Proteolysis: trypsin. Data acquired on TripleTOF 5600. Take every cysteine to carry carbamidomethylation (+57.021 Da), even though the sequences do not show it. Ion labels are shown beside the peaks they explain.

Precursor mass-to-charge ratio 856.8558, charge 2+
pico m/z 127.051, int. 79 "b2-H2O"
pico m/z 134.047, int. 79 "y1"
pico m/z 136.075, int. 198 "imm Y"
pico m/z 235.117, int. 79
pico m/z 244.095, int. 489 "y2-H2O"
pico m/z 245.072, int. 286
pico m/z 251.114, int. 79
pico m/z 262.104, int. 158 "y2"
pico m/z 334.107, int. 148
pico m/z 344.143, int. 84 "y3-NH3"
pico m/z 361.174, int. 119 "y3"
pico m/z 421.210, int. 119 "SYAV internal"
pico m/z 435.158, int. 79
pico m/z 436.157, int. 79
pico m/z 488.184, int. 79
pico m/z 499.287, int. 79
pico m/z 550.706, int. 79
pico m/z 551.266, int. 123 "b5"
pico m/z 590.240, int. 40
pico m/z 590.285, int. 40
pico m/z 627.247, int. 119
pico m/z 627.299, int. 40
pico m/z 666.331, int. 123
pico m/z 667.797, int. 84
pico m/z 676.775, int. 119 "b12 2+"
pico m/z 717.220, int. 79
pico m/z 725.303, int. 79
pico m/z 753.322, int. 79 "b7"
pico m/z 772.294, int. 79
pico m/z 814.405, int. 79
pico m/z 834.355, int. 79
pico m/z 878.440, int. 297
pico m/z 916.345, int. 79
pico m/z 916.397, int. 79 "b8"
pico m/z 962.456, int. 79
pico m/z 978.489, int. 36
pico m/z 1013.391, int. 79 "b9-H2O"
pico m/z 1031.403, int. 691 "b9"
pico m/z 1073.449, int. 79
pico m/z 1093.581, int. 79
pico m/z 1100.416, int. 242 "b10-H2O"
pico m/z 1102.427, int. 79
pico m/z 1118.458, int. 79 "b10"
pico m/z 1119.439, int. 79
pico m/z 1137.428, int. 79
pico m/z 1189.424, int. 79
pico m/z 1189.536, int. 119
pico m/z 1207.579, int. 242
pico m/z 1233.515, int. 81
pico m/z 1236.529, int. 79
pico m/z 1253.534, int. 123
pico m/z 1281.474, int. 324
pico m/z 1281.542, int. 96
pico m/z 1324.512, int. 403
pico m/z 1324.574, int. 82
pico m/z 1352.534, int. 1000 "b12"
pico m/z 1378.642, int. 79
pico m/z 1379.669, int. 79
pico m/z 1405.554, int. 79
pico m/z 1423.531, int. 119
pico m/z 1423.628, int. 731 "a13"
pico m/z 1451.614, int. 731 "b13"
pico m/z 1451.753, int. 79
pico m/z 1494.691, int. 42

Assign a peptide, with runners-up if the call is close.
GSSYRDSYDSYAVQD
Match probability: 0.99

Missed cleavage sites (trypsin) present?
It contains 1, located after R5.